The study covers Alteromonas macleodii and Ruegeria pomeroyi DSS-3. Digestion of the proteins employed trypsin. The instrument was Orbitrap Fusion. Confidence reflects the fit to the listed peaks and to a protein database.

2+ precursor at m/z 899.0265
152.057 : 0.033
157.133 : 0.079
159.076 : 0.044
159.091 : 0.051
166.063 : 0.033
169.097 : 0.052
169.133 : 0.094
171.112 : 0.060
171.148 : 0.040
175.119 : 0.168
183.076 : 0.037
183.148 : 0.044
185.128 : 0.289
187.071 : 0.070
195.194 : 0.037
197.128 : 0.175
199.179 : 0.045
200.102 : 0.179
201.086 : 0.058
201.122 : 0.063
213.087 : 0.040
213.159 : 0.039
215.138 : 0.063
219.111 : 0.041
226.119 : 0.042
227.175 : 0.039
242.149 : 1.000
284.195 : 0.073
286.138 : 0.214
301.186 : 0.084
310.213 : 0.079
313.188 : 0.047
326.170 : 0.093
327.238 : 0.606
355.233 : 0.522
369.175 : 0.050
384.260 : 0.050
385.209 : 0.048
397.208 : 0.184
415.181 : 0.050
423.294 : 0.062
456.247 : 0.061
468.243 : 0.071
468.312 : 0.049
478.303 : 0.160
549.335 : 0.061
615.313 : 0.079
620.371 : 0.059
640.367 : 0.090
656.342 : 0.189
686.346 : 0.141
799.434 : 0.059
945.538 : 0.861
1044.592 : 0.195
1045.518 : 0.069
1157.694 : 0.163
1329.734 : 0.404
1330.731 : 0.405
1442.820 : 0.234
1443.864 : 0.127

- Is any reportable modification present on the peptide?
  No, none to report.

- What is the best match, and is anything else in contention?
  LAGLIGDLVPVEAAFALK (0.99)

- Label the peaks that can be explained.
  b3: 242.149
y9: 945.538
a4: 327.238
b4: 355.233
y13+i: 1330.731
y13: 1329.734
b2: 185.128
y14: 1442.820
int IGD: 286.138
y10: 1044.592
int PVEA: 397.208
int VP: 197.128
y11: 1157.694
y4: 478.303
int VP-CO: 169.133
int PVE: 326.170
b7: 640.367
int PVEAAF: 615.313
a2: 157.133
int LVP: 310.213
int GLI: 284.195
int PVEAA: 468.243
y5: 549.335
int GL: 171.112
y6: 620.371
int EA: 201.086
b5: 468.312
int GDLV: 385.209
int LI-CO: 199.179
int AF: 219.111
int LV: 213.159
int LI: 227.175
int EA-H2O: 183.076